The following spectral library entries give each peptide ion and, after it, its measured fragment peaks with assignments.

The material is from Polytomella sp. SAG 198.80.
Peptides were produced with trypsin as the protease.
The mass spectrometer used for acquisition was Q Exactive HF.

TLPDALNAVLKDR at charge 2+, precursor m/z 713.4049
110.071	1
120.081	3
129.102	3
136.075	4
147.112	1
159.091	3
175.119	5 (y_1)
187.144	8 (a_2)
201.123	1
204.134	1
213.087	3 (int PD)
215.137	2 (b_2)
217.081	1
235.074	1
242.150	1
247.107	1
265.118	3
274.188	3
284.124	7 (int PDA)
290.147	1 (y_2)
293.111	2
319.161	1
326.174	1
369.212	4
397.208	3 (int LPDA)
416.250	4
418.242	2 (y_3)
456.152	1
464.223	2
486.237	2
492.762	2
500.300	6 (y_9++)
511.252	2 (int PDALN)
526.331	2
531.326	10 (y_4)
537.281	2
539.231	2
544.344	11
554.298	2
557.809	3 (y_10++)
590.253	2
597.833	4 (y_11-NH3++)
606.340	39 (y_11++)
630.393	8 (y_5)
659.373	4
701.431	16 (y_6)
730.373	5
781.377	4
798.435	6 (y_7-NH3)
806.425	4
815.469	47 (y_7)
819.396	4
827.453	3
879.383	16
887.459	7
922.524	9
928.556	23 (y_8)
984.503	9
993.475	4
999.591	35 (y_9)
1037.532	5
1097.588	8 (y_10-NH3)
1114.621	36 (y_10)
1211.673	100 (y_11)
Confidence: 99%

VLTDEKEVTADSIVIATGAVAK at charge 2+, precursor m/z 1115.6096
213.159	4 (b_2)
218.149	4 (y_2)
317.217	4 (y_3)
346.123	4 (int TDE)
388.254	3 (y_4)
429.231	4 (b_4)
445.275	10 (y_5)
459.207	4 (int LTDE)
474.217	3 (int TDEK)
540.261	5 (b_5-H2O)
546.321	18 (y_6)
558.276	10 (b_5)
569.293	5
585.246	8
587.298	4
599.338	5 (y_13-H2O++)
603.259	7
606.252	6
617.358	30 (y_7)
635.809	17 (b_12-H2O++)
644.812	13 (b_12++)
663.276	7
668.361	4 (b_6-H2O)
682.374	4
684.323	3
686.368	12 (b_6)
692.350	19 (b_13-H2O++)
701.348	9 (b_13++)
702.320	4
716.344	5
730.443	21 (y_8)
741.392	5
750.889	16 (b_14++)
753.397	5
787.419	4 (a_7)
797.400	19 (b_7-H2O)
802.340	5
815.411	56 (b_7)
829.515	23 (y_9)
836.977	4 (y_17++)
886.469	4
914.481	36 (b_8)
942.591	5 (y_10)
986.511	3
1000.530	4 (y_20-H2O++)
1015.522	11 (b_9)
1029.627	23 (y_11)
1070.514	4
1086.565	4 (b_10)
1097.538	6
1105.564	9
1144.650	30 (y_12)
1189.564	10
1201.584	15 (b_11)
1215.696	47 (y_13)
1270.601	19 (b_12-H2O)
1288.608	22 (b_12)
1316.739	100 (y_14)
1383.659	23
1401.692	26 (b_13)
1415.805	66 (y_15)
1500.765	24 (b_14)
1544.845	84 (y_16)
1672.931	22 (y_17)
Confidence: 99%

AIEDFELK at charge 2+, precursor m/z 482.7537
110.072	7
120.081	22 (F immonium)
129.102	27 (y_1-H2O)
130.087	11 (y_1-NH3)
136.076	19
147.113	23 (y_1)
157.097	5
157.134	30 (a_2)
159.092	6
169.134	6
173.129	4
175.119	12
185.128	9 (b_2)
187.107	4
201.124	7
204.134	5
217.135	8
229.118	6
235.109	5
254.084	8
260.197	18 (y_2)
277.121	8
294.181	38
299.106	84
317.218	6
320.124	4
327.100	4
344.146	16
351.175	5
369.188	91
371.232	6 (y_3-H2O)
374.131	5
389.240	4 (y_3)
392.147	13 (int EDF)
402.248	5
407.866	5
409.208	14
417.221	5
427.692	5
442.127	8
454.281	6
458.236	5
460.220	6
462.233	5
464.292	7
471.216	4
476.252	6
486.721	7
495.222	11
503.178	7
513.276	30
521.187	17 (int EDFE)
522.293	11
536.310	23 (y_4)
555.254	7
568.775	8
577.775	7
626.296	8
637.320	70
651.338	16 (y_5)
707.371	45
762.370	22 (y_6-H2O)
780.375	100 (y_6)
869.467	15
Confidence: 99%